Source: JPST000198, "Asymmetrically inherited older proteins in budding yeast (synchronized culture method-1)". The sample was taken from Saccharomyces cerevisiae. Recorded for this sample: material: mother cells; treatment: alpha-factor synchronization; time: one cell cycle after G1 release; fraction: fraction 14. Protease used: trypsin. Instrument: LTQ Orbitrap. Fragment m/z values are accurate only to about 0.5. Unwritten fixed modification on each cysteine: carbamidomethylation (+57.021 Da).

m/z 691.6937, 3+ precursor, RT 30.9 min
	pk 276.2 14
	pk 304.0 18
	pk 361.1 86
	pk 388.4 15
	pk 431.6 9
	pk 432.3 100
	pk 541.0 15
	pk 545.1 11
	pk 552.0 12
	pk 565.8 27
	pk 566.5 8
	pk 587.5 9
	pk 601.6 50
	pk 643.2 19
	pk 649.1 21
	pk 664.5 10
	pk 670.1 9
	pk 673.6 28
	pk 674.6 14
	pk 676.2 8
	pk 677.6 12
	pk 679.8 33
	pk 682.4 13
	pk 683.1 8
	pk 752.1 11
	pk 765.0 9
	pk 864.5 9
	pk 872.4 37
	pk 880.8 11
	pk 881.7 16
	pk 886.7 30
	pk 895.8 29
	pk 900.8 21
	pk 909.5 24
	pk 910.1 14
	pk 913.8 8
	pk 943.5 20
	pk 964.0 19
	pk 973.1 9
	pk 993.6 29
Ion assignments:
361.1: y10+++
432.3: b4-H2O
541.0: y10++
565.8: b10++
601.6: b11++
643.2: b18+++
664.5: b6
682.4: y6-H2O
752.1: b14++
864.5: b8
872.4: y8
886.7: b17-H2O++
895.8: b17++
909.5: y17++
943.5: y9
964.0: b18++
993.6: b9
Candidate sequences: {"VRPPITTVEHAGDESSLHK": "99%"}
Molecular formula: C89H145N27O30 | Theoretical neutral mass: 2072.0651 Da | Precursor error: -2.8 ppm | Matched intensity: 62% | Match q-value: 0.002 | Taxon: Saccharomyces cerevisiae | Measured neutral mass: 2072.059 Da | Residues whose order the peaks leave open: V1-R2, P3-T6, T7-V8, G12-E14, S15-L17